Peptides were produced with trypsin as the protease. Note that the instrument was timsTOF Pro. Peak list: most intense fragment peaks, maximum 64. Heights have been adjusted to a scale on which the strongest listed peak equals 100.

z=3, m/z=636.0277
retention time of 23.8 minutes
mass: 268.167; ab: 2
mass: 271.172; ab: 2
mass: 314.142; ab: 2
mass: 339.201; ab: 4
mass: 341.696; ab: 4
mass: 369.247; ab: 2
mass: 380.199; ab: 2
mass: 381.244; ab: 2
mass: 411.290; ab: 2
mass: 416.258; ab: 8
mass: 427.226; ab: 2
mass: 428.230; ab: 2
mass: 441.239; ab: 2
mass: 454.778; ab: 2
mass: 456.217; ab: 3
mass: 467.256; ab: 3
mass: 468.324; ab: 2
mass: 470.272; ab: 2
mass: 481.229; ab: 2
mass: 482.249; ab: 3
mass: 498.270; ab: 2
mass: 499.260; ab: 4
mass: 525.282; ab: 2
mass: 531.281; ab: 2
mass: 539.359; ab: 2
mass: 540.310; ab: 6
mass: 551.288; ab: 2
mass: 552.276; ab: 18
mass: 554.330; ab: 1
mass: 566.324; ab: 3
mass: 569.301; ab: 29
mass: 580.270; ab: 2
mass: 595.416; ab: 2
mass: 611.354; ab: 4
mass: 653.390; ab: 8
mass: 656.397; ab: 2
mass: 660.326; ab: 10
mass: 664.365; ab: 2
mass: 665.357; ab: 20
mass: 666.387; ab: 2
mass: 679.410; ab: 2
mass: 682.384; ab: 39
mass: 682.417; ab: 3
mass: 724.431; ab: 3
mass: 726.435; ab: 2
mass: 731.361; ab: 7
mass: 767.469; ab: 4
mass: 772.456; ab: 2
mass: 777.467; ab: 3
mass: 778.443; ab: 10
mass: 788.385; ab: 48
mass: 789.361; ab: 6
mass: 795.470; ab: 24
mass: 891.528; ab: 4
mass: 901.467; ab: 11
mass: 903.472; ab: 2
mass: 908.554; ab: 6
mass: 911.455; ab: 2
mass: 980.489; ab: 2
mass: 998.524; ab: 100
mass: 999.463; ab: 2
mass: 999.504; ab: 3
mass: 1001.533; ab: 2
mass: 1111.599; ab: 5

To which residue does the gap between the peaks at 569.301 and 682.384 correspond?
The spacing comes out at 113.083. That corresponds to leucine or isoleucine (L/I), residue mass 113.084.

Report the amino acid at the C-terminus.
Arginine, symbol R.

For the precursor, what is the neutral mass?
Applying (m/z − 1.00728) × 3 yields 1905.061 Da.

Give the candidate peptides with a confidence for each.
{"LGANAAAILIPIGAEDQLR": "99%"}

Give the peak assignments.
{"y2-NH3": 271.17, "int. GANA": 314.14, "int. PIGA": 339.20, "int. AAIL": 369.25, "int. IPIG": 381.24, "y3": 416.26, "b5": 427.23, "a6": 470.27, "b6-NH3": 481.23, "b6": 498.27, "y4": 531.28, "b7-H2O": 551.29, "b7-NH3": 552.28, "b7": 569.30, "y5": 660.33, "b8-H2O": 664.37, "b8-NH3": 665.36, "b8": 682.38, "y6": 731.36, "a9": 767.47, "b9-H2O": 777.47, "b9-NH3": 778.44, "y7": 788.39, "b9": 795.47, "b10-NH3": 891.53, "y8": 901.47, "b10": 908.55, "y9": 998.52, "y10": 1111.60}

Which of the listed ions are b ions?
b5, b6, b7, b8, b9 and b10.

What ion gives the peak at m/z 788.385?
That peak, m/z 788.385, is y7: the last 7 residues (GAEDQLR), charge 1+.